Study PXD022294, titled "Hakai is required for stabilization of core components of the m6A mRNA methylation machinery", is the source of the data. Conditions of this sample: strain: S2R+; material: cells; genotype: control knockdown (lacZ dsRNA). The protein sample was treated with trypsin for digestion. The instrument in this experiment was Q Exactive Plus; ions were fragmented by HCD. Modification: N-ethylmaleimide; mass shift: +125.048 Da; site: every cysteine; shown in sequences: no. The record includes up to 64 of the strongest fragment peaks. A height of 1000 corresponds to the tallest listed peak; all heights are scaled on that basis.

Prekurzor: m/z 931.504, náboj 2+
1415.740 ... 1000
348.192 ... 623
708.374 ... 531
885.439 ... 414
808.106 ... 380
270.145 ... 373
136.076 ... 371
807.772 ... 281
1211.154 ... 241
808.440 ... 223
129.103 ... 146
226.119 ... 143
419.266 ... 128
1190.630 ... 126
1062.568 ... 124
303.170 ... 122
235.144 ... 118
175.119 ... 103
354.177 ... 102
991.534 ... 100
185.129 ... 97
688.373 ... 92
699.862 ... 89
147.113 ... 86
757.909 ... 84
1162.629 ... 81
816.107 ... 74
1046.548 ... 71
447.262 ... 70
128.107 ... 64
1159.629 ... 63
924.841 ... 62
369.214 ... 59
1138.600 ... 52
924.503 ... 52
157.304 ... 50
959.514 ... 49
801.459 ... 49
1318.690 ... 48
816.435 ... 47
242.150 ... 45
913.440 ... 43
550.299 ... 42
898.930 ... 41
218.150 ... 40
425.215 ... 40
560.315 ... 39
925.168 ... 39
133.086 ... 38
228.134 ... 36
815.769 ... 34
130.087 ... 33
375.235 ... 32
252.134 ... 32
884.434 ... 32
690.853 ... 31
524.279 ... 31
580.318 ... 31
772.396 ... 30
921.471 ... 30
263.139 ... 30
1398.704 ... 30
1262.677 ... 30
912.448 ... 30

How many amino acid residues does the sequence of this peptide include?
The peptide is 16 residues long.

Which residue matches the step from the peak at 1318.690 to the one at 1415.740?
The observed gap, 97.050, agrees with the residue mass of proline (P), 97.053.

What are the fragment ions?
175.119 y1 +R
375.235 y3 +TV
560.315 y5 +NA
688.373 y6 +Q
801.459 y7 +I
991.534 y8 +W[Trp->Kynurenin]
1062.568 y9 +A
1190.630 y10 +Q
1318.690 y11 +Q
1415.740 y12 +P
708.374 y12++
757.909 y13++ +V
185.129 b2 +LA
348.192 b3 +Y
447.262 b4 +V
699.862 y12-NH3++
419.266 a4
226.119 internal PQ
235.144 internal YV-CO
242.150 internal IQ
263.139 internal YV
354.177 internal PQQ
425.215 internal PQQA
136.076 Y immonium

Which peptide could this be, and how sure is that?
LAYVPQQAW[Trp->Kynurenin]IQNATVR, highly likely

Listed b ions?
b2, b3 and b4.

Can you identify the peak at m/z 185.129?
m/z 185.129 is identified as b2, representing the first 2 residues (LA), charge 1+.

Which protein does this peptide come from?
ABC-type glutathione-S-conjugate transporter (MRP, Q7KTC0), residues 711 to 726.